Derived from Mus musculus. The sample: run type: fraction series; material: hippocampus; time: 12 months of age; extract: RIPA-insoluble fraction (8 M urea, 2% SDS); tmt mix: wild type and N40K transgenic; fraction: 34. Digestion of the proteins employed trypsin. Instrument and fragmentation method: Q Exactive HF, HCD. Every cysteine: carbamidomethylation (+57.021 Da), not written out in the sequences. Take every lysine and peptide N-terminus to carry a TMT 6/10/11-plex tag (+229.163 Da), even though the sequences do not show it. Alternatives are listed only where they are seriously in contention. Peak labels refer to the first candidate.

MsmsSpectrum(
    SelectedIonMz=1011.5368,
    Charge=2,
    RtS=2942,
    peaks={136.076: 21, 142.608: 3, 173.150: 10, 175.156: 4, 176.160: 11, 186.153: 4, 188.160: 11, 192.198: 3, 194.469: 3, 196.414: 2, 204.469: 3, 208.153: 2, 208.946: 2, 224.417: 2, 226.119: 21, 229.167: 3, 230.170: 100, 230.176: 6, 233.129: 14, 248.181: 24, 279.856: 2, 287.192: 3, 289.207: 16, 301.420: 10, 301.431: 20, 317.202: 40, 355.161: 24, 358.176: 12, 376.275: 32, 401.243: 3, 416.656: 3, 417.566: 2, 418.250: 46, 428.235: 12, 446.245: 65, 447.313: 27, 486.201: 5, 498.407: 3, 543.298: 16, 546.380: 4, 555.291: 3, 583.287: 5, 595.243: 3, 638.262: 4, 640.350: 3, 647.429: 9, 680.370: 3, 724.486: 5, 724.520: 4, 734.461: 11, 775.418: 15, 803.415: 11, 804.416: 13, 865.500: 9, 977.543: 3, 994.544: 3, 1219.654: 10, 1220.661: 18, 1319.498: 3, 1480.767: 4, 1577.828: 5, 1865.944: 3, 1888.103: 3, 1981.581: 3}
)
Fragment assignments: 376.275 y1 +K, 447.313 y2 +A, 546.380 y3 +V, 647.429 y4 +T, 734.461 y5 +S, 865.500 y6 +M, 994.544 y7 +E, 1219.654 y9 +PQ, 317.202 b1 +S, 446.245 b2 +E, 543.298 b3 +P, 640.350 b4 +P, 803.415 b5 +Y, 428.235 b2-H2O, 289.207 a1, 418.250 a2, 775.418 a5, 226.119 internal-PQ, 355.161 internal-PQE, 358.176 internal-PPY, 486.201 internal-PQEM, 583.287 internal-PPYPQ, 136.076 immonium Y, 230.170 cleaved tag
Proposed peptide: SEPPYPQEMSTVAK, 99%
Calculated monoisotopic mass: 2021.0545 Da; Precursor mass error: +2.2 ppm; Bonds covered: 12 of 13; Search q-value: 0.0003; Organism: Mus musculus; Measured neutral mass: 2021.059 Da; Residues whose order the peaks leave open: P6-Q7